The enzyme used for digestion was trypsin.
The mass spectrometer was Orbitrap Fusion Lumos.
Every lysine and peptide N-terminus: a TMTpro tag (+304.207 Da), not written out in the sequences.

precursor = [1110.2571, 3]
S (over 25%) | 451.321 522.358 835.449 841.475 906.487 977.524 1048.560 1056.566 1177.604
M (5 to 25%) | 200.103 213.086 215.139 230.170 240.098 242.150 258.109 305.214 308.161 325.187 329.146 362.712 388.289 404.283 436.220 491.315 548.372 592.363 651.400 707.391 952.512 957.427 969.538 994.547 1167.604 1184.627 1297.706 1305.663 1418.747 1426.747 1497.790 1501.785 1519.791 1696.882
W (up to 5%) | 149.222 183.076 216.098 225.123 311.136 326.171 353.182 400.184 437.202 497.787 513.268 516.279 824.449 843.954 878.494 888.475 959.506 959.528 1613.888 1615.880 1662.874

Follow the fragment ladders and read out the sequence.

Precursor m/z 1110.2571, charge 3+, neutral mass 3327.749 Da.

y series, reading in from the C-terminus, initial value water plus a proton (19.018):
y1 451.321: +432.303 = K(+304.21)
y2 522.358: +71.037 = A
y3 651.400: +129.042 = E
y4 841.475: +190.075 = W(+3.99)
y5 969.538: +128.063 = Q
y6 1056.566: +87.028 = S
y7 1184.627: +128.061 = Q
y8 1297.706: +113.079 = L/I
y9 1426.747: +129.041 = E
y10 1497.790: +71.043 = A
y12 1696.882: +199.092 = a gap consistent with A + Q
Difference between MH+ and the last y ion: 1631.87 = a gap, not read here

For the b series, read from the N-terminus and start from a proton (1.007):
b1 404.283: +403.276 = V with the terminal +304.21
b2 491.315: +87.032 = S
b3 592.363: +101.048 = T
b4 707.391: +115.028 = D
b5 835.449: +128.058 = Q
b6 906.487: +71.038 = A
b7 977.524: +71.037 = A
b8 1048.560: +71.036 = A
b9 1177.604: +129.044 = E
b10 1305.663: +128.059 = Q
b11 1418.747: +113.084 = L/I
b12 1519.791: +101.044 = T

Joining the ladders at b 1519.791 and y 1696.882: 113.09 = L/I

Together the steps give VSTDQAAAEQLTL[199.092 Da]AELQSQW(kyn)EAK, with each open stretch written as its mass. Mass does not tell L from I, so L stands for either.

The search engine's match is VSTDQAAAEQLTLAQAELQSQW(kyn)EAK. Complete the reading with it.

AQ weighs 199.096, for the gap of 199.092.
Its calculated mass is 3327.744 Da, and the precursor gives 3327.749.

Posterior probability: 90%
Explained peaks:
- int(QA), 200.103
- int(LT), 215.139
- int(QS), 216.098
- int(EQ-H2O), 240.098
- int(QL), 242.150
- int(EQ), 258.109
- tag ion, 305.214
- int(AEQ-H2O), 311.136
- int(AEQ), 329.146
- int(AAEQ), 400.184
- b1+, 404.283
- y1+, 451.321
- b2+, 491.315
- y2+, 522.358
- b3+, 592.363
- y3+, 651.400
- b4+, 707.391
- y4-NH3+, 824.449
- b5+, 835.449
- y4+, 841.475
- a6+, 878.494
- b6-H2O+, 888.475
- b6+, 906.487
- y5-NH3+, 952.512
- b7-H2O+, 959.506
- y5+, 969.538
- b7+, 977.524
- b8+, 1048.560
- y6+, 1056.566
- y7-NH3+, 1167.604
- b9+, 1177.604
- y7+, 1184.627
- y8+, 1297.706
- b10+, 1305.663
- b11+, 1418.747
- y9+, 1426.747
- y10+, 1497.790
- b12-H2O+, 1501.785
- b12+, 1519.791
- y12+, 1696.882